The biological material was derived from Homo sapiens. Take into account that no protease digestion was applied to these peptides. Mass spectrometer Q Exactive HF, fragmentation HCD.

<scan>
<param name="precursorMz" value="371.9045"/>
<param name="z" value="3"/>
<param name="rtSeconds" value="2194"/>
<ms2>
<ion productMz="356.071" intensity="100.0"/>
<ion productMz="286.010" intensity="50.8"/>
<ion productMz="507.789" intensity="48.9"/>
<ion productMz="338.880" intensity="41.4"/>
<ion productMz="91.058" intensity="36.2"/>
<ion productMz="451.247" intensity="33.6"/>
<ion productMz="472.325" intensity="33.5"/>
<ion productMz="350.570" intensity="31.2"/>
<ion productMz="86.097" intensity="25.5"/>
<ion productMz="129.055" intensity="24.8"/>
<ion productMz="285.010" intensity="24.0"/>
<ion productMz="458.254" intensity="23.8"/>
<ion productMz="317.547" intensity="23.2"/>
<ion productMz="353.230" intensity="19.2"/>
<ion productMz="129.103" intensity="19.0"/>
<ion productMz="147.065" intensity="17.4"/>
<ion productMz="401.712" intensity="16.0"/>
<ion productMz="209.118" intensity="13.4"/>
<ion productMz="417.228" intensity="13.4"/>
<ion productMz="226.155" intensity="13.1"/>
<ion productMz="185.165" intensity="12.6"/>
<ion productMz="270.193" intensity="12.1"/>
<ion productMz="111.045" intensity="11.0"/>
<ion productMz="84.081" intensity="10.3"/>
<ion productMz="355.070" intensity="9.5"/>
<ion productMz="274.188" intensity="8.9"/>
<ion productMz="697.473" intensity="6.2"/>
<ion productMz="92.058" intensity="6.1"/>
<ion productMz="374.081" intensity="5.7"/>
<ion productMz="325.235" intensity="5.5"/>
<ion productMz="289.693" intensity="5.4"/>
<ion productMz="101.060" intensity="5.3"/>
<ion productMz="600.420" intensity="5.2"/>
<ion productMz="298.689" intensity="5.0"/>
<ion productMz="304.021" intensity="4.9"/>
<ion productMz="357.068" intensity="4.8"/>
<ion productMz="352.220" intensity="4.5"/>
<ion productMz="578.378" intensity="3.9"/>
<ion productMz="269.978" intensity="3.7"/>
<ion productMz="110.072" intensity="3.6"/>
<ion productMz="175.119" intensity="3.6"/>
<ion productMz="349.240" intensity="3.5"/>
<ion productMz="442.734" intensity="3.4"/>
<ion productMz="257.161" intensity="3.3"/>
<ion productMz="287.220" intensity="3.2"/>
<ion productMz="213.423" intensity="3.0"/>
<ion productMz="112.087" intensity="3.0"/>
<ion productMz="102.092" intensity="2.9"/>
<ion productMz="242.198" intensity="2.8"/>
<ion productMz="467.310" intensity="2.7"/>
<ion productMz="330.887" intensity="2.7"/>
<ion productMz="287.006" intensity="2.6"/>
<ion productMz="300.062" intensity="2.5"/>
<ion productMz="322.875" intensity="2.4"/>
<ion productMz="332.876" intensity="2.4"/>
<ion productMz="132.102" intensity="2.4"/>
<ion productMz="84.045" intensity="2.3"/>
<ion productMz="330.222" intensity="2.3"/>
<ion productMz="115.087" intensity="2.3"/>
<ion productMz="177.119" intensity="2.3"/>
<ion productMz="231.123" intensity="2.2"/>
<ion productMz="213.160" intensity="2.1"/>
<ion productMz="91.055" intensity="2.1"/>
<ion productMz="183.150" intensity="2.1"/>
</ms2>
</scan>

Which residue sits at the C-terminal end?
Valine, written V.

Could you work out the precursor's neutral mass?
Subtract 1.00728 from the m/z and multiply the result by 3: 1112.692 Da.

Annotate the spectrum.
84.08 is immonium K-NH3, 86.10 is immonium L/I, 112.09 is immonium R-NH3, 209.12 is b3²⁺, 242.20 is a2, 257.16 is y2-NH3, 270.19 is b2, 274.19 is y2, 349.24 is y6²⁺, 350.57 is p-CH4SO³⁺, 353.23 is b3-CH4SO, 417.23 is b3, 472.33 is y4, 578.38 is b5-CH4SO, 600.42 is y5, 697.47 is y6

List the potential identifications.
RLM(+15.99)PKVVRV
Probability correct: 99%